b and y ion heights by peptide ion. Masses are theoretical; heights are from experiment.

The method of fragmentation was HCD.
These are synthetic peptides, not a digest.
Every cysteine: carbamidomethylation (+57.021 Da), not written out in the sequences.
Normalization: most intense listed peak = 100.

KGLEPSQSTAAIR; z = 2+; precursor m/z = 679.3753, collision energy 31
> 175.119:8 <y1>
> 186.124:3 <b2>
> 288.203:1 <y2>
> 299.208:7 <b3>
> 359.240:2 <y3>
> 428.250:29 <b4>
> 430.277:2 <y4>
> 465.754:10 <y9²⁺>
> 525.303:1 <b5>
> 530.275:1 <y10²⁺>
> 531.325:2 <y5>
> 535.777:1 <b11²⁺>
> 612.335:1 <b6>
> 615.328:1 <y12²⁺>
> 618.357:6 <y6>
> 740.394:1 <b7>
> 746.416:4 <y7>
> 827.426:1 <b8>
> 833.448:5 <y8>
> 928.473:1 <b9>
> 930.500:100 <y9>
> 999.511:1 <b10>
> 1059.543:14 <y10>
> 1070.548:3 <b11>
> 1172.627:4 <y11>
> 1183.632:3 <b12>
> 1229.648:20 <y12>

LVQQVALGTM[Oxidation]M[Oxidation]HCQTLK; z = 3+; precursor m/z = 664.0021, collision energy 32
> 147.113:51 <y1>
> 213.160:73 <b2>
> 260.197:15 <y2>
> 341.218:52 <b3>
> 361.245:18 <y3>
> 469.277:25 <b4>
> 489.303:13 <y4>
> 540.735:11 <y8²⁺>
> 568.345:8 <b5>
> 591.259:10 <y9²⁺>
> 619.770:86 <y10²⁺>
> 649.334:30 <y5>
> 671.336:10 <b12²⁺>
> 676.312:54 <y11²⁺>
> 711.831:100 <y12²⁺>
> 761.365:49 <y13²⁺>
> 786.393:30 <y6>
> 825.394:28 <y14²⁺>
> 933.428:14 <y7>
> 1238.533:31 <y10>
> 1351.617:10 <y11>
> 1422.654:11 <y12>

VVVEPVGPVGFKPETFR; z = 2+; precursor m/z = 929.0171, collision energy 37
> 175.119:10 <y1>
> 199.144:100 <b2>
> 298.213:25 <b3>
> 322.187:4 <y2>
> 423.235:12 <y3>
> 427.255:8 <b4>
> 491.261:5 <y8²⁺>
> 524.308:2 <b5>
> 540.795:3 <y9²⁺>
> 552.278:2 <y4>
> 589.322:14 <y10²⁺>
> 617.833:40 <y11²⁺>
> 623.376:1 <b6>
> 649.330:49 <y5>
> 667.367:7 <y12²⁺>
> 680.398:1 <b7>
> 715.893:22 <y13²⁺>
> 777.425:17 <y6>
> 780.414:1 <y14²⁺>
> 829.949:1 <y15²⁺>
> 924.494:10 <y7>
> 981.515:38 <y8>
> 1080.584:7 <y9>
> 1177.636:28 <y10>
> 1234.658:43 <y11>
> 1333.726:12 <y12>
> 1430.779:56 <y13>
> 1559.822:6 <y14>
> 1658.890:3 <y15>

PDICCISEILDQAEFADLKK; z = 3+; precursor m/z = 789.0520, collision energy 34
> 147.113:31 <y1>
> 213.087:80 <b2>
> 275.208:38 <y2>
> 326.171:38 <b3>
> 388.292:51 <y3>
> 461.256:5 <y8²⁺>
> 486.202:40 <b4>
> 503.319:30 <y4>
> 574.356:37 <y5>
> 582.798:15 <y10²⁺>
> 639.340:16 <y11²⁺>
> 646.232:55 <b5>
> 695.882:5 <y12²⁺>
> 721.424:61 <y6>
> 759.316:74 <b6>
> 846.348:22 <b7>
> 850.467:68 <y7>
> 860.462:5 <y15²⁺>
> 921.504:78 <y8>
> 940.477:6 <y16²⁺>
> 975.391:100 <b8>
> 1020.492:6 <y17²⁺>
> 1049.563:28 <y9>
> 1088.475:43 <b9>
> 1134.548:6 <y19²⁺>
> 1164.589:75 <y10>
> 1201.559:6 <b10>
> 1277.674:48 <y11>
> 1316.586:9 <b11>
> 1390.758:7 <y12>
> 1606.832:9 <y14>

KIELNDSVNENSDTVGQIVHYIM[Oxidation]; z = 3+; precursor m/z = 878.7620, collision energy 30
> 166.053:100 <y1>
> 279.137:23 <y2>
> 371.229:15 <b3>
> 442.201:13 <y3>
> 484.313:12 <b4>
> 571.788:5 <b10²⁺>
> 579.260:40 <y4>
> 598.356:5 <b5>
> 672.326:17 <b12²⁺>
> 678.328:28 <y5>
> 713.383:33 <b6>
> 780.363:22 <b14²⁺>
> 791.412:22 <y6>
> 800.415:13 <b7>
> 899.483:40 <b8>
> 919.471:13 <y7>
> 976.492:90 <y8>
> 1013.526:24 <b9>
> 1075.560:24 <y9>
> 1097.043:8 <b20²⁺>
> 1142.569:23 <b10>
> 1176.608:10 <y10>
> 1178.574:11 <b21²⁺>
> 1235.116:11 <b22²⁺>
> 1256.612:10 <b11>
> 1291.635:8 <y11>

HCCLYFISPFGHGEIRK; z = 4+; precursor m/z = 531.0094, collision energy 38
> 147.113:43 <y1>
> 298.097:35 <b2>
> 303.214:7 <y2>
> 347.526:16 <y9³⁺>
> 370.214:20 <y6²⁺>
> 398.725:20 <y7²⁺>
> 416.298:25 <y3>
> 458.127:55 <b3>
> 472.259:31 <y8²⁺>
> 520.785:100 <y9²⁺>
> 555.303:17 <y14³⁺>
> 564.301:86 <y10²⁺>
> 571.212:89 <b4>
> 602.362:45 <y5>
> 620.844:12 <y11²⁺>
> 694.378:7 <y12²⁺>
> 734.275:62 <b5>
> 739.421:23 <y6>
> 796.442:51 <y7>
> 881.343:30 <b6>
> 912.467:12 <y15²⁺>
> 943.511:29 <y8>
> 1040.564:22 <y9>
> 1127.596:14 <y10>

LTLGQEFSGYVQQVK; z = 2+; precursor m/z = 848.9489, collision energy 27
> 147.113:33 <y1>
> 215.139:51 <b2>
> 246.181:24 <y2>
> 374.240:15 <y3>
> 385.245:14 <b4>
> 502.298:34 <y4>
> 601.367:31 <y5>
> 642.346:31 <b6>
> 741.883:53 <y13²⁺>
> 821.452:64 <y7>
> 908.484:93 <y8>
> 1055.552:100 <y9>
> 1184.595:90 <y10>
> 1195.599:19 <b11>
> 1312.653:28 <y11>
> 1369.675:62 <y12>

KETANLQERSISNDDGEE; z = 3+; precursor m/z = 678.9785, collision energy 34
> 148.060:100 <y1>
> 258.145:9 <b2>
> 277.103:3 <y2>
> 329.182:3 <b6²⁺>
> 334.124:2 <y3>
> 359.193:5 <b3>
> 430.230:5 <b4>
> 449.151:1 <y4>
> 535.783:7 <b9²⁺>
> 544.273:10 <b5>
> 579.299:11 <b10²⁺>
> 635.841:14 <b11²⁺>
> 657.357:7 <b6>
> 679.357:16 <b12²⁺>
> 736.379:11 <b13²⁺>
> 793.892:13 <b14²⁺>
> 851.406:13 <b15²⁺>
> 879.916:14 <b16²⁺>
> 944.438:8 <b17²⁺>
> 1270.675:2 <b11>

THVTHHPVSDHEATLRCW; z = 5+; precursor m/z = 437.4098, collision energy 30
> 205.097:27 <y1>
> 239.114:100 <b2>
> 338.182:25 <b3>
> 357.178:20 <b6²⁺>
> 365.128:10 <y2>
> 416.867:16 <b11³⁺>
> 439.230:10 <b4>
> 455.238:6 <b8²⁺>
> 459.881:14 <b12³⁺>
> 483.560:6 <b13³⁺>
> 521.229:51 <y3>
> 536.753:6 <y8²⁺>
> 556.268:20 <b10²⁺>
> 576.289:24 <b5>
> 594.267:5 <y9²⁺>
> 624.797:4 <b11²⁺>
> 634.313:39 <y4>
> 637.783:10 <y10²⁺>
> 713.348:17 <b6>
> 735.361:46 <y5>
> 735.843:4 <y12²⁺>
> 806.398:25 <y6>
> 935.440:6 <y7>

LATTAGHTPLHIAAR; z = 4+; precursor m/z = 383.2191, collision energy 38
> 175.119:34 <y1>
> 185.128:14 <b2>
> 246.156:8 <y2>
> 284.172:25 <y5²⁺>
> 317.193:49 <y3>
> 340.714:3 <y6²⁺>
> 358.205:3 <y10³⁺>
> 389.240:9 <y7²⁺>
> 430.277:63 <y4>
> 439.764:7 <y8²⁺>
> 449.249:4 <y13³⁺>
> 567.336:37 <y5>
> 572.323:4 <y11²⁺>
> 622.847:3 <y12²⁺>
> 680.420:10 <y6>
> 777.473:100 <y7>
> 878.521:25 <y8>
> 1072.601:3 <y10>

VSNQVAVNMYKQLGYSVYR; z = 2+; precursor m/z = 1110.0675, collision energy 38
> 175.119:47 <y1>
> 187.108:8 <b2>
> 301.151:49 <b3>
> 338.182:14 <y2>
> 429.209:100 <b4>
> 524.283:16 <y4>
> 528.278:13 <b5>
> 599.315:30 <b6>
> 687.346:30 <y5>
> 744.367:78 <y6>
> 857.452:59 <y7>
> 985.510:70 <y8>
> 1113.605:82 <y9>
> 1276.668:67 <y10>
> 1407.709:40 <y11>
> 1521.752:76 <y12>
> 1620.820:46 <y13>
> 1691.857:48 <y14>

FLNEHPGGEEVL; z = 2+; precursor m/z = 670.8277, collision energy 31
> 132.102:20 <y1>
> 231.170:15 <y2>
> 261.160:14 <b2>
> 375.203:3 <b3>
> 491.225:4 <b9²⁺>
> 504.245:2 <b4>
> 555.746:11 <b10²⁺>
> 641.304:27 <b5>
> 700.351:13 <y7>
> 738.357:1 <b6>
> 795.378:2 <b7>
> 837.410:4 <y8>
> 852.400:4 <b8>
> 966.453:2 <y9>
> 981.442:21 <b9>
> 1080.496:19 <y10>
> 1110.485:100 <b10>
> 1193.580:4 <y11>
> 1209.553:15 <b11>